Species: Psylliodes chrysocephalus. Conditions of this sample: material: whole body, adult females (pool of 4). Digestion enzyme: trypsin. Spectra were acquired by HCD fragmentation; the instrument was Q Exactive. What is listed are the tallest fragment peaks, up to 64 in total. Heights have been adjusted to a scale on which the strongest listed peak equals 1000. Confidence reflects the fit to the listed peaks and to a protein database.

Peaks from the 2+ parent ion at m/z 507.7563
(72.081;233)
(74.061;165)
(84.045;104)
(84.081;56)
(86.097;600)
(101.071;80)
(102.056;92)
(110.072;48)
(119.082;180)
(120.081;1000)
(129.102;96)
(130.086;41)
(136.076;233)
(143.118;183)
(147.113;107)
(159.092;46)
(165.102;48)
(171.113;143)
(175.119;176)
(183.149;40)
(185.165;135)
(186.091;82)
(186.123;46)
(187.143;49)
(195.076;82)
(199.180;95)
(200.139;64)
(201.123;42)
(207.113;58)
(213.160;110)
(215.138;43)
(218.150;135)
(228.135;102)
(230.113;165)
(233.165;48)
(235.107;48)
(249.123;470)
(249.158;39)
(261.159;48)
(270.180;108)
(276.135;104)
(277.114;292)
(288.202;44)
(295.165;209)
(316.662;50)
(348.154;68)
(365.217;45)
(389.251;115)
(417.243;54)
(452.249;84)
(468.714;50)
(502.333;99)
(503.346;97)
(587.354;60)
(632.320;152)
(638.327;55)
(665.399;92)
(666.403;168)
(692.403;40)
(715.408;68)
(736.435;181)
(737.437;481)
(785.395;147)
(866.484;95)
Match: TQFWSFAK (high)
Mods: none
Theoretical neutral mass: 1013.4971 Da
Matched intensity: 29%
Cleavages seen: 6 of 7
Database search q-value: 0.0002
Protein match: Plancitoxin-1 (PSYICH_LOCUS13748, A0A9P0D460)
Protein's organism: Psylliodes chrysocephalus
Measured neutral mass: 1013.498 Da
Interpreted peaks: 120.081 is imm F, 230.113 is b2, 74.061 is a1, 785.395 is y6, 218.150 is y2, 147.113 is y1, 84.045 is imm Q-17, 129.102 is y1-18, 452.249 is y4, 101.071 is imm Q, 200.139 is y2-18, 84.081 is imm K-17, 638.327 is y5, 159.092 is imm W, 365.217 is y3, 201.123 is y2-17, 130.086 is y1-17